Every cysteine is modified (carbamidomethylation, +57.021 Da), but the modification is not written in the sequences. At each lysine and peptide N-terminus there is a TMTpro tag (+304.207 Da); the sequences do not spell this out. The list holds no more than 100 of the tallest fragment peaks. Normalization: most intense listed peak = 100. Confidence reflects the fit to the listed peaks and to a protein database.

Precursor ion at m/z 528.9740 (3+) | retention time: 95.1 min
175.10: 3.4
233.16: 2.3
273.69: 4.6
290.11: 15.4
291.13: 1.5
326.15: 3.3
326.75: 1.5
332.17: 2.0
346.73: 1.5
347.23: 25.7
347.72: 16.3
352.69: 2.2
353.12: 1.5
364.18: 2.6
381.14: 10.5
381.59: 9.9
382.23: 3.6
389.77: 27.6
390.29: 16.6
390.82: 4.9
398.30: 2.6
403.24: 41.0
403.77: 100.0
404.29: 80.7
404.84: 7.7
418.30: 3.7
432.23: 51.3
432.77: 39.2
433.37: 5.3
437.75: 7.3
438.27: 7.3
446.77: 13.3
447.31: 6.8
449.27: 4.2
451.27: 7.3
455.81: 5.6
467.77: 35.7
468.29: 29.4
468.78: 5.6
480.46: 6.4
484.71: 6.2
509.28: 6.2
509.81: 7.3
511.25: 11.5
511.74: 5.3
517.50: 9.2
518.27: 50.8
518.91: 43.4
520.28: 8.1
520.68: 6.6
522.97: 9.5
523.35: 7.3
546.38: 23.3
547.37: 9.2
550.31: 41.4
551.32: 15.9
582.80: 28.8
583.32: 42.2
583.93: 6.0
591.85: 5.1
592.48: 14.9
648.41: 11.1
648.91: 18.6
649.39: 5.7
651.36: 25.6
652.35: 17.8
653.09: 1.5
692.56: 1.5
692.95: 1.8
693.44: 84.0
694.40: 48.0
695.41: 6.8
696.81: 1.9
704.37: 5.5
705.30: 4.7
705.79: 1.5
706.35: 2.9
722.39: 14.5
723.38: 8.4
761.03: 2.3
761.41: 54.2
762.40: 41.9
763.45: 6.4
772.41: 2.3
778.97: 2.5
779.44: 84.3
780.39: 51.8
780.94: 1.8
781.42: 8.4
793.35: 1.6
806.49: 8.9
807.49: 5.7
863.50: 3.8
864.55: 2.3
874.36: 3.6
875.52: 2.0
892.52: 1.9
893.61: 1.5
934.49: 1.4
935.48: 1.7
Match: IQFIGATFLDR
Reliability: confident, 99%
Modified residues: only the fixed ones; Elemental formula: C68[13C]7H118N16[15N]2O19; Theoretical neutral mass: 1583.8996 Da; Precursor error: +0.3 ppm; Share of listed intensity explained: 48%; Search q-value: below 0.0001; Protein: Putative membrane protein (KY5_2045, A0A291Q6F1); Protein positions: 129-139; Residues the ladder does not order: none
Fragment annotation: 175.10 is y1 | 290.11 is y2 | 326.15 is y5^2 | 347.23 is b3^2 | 390.29 is a1 or y7^2 | 403.24 is y3 | 418.30 is b1 | 432.23 is b5^2 | 446.77 is y8^2 | 467.77 is b6^2 | 511.25 is y9-18^2 | 518.27 is b7^2 or a2 | 520.28 is y9^2 | 522.97 is p-18^3 | 546.38 is b2 | 547.37 is b2 13C | 550.31 is y4 | 551.32 is y4 13C | 591.85 is b8^2 | 648.41 is b9^2 | 651.36 is y5 | 693.44 is b3 | 694.40 is b3 13C | 704.37 is y6-18 | 722.39 is y6 | 723.38 is y6 13C | 779.44 is y7 | 780.39 is y7 13C | 806.49 is b4 | 807.49 is b4 13C | 863.50 is b5 | 864.55 is b5 13C | 892.52 is y8

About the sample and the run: Organism(s): Streptomyces formicae. Sample details: material: whole-cell biomass; medium: SFM agar; time: 5 days growth. Digested with trypsin. MS2 spectra: CID, acquired on Orbitrap Eclipse. Expect fragment mass errors of up to 0.5 m/z.